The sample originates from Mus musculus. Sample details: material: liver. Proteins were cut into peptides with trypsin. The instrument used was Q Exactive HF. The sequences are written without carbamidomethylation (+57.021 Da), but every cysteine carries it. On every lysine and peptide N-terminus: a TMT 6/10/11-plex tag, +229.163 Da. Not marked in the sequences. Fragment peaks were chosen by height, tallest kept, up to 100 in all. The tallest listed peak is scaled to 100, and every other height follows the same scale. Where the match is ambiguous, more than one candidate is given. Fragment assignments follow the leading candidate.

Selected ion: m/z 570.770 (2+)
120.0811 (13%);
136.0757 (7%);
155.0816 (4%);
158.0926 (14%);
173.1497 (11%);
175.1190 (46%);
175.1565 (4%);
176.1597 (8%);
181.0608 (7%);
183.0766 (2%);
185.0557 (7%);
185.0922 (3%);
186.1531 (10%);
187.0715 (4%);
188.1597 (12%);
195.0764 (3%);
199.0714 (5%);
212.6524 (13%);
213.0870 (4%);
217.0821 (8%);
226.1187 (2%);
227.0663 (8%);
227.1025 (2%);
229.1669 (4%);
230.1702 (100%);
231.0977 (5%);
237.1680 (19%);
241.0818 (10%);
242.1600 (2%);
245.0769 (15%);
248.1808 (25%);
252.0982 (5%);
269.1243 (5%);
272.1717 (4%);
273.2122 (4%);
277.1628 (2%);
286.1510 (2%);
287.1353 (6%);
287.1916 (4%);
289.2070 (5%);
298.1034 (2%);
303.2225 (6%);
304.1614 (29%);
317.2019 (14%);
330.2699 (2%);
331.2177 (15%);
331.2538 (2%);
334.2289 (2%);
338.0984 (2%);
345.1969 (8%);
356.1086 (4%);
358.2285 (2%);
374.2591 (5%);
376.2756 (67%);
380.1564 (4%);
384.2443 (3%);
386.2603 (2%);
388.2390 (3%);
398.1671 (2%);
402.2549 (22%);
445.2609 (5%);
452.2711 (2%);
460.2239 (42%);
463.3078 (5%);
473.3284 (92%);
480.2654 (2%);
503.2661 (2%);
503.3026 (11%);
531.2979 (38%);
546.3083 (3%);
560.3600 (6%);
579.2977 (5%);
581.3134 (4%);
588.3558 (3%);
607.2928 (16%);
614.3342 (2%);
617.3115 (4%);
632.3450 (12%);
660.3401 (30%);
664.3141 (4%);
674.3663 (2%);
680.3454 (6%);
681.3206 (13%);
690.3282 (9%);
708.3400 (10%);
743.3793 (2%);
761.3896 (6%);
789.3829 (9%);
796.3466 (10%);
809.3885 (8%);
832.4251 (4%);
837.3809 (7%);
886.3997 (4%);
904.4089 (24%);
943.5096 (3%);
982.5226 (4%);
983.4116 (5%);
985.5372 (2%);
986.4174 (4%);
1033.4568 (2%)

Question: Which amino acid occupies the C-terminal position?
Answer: Arginine, R.

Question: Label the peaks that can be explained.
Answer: F immonium 120.0811, y1-NH3 158.0926, y1 175.1190, whole tag 230.1702, y2-H2O 286.1510, y2-NH3 287.1353, y2 304.1614, a1 317.2019, b1 345.1969, b2 460.2239, a3 579.2977, b3 607.2928, a4 680.3454, y5 681.3206, b4-H2O 690.3282, b4 708.3400, y6 796.3466, a5 809.3885, b5 837.3809

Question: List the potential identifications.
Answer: {"DDFTEER": "99%"}

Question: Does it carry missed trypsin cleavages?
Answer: No, none.

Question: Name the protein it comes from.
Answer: Succinate dehydrogenase [ubiquinone] iron-sulfur subunit, mitochondrial (Sdhb, Q9CQA3), residues 226 to 232.

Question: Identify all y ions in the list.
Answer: y1, y2, y5 and y6.

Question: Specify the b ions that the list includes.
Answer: b1, b2, b3, b4 and b5.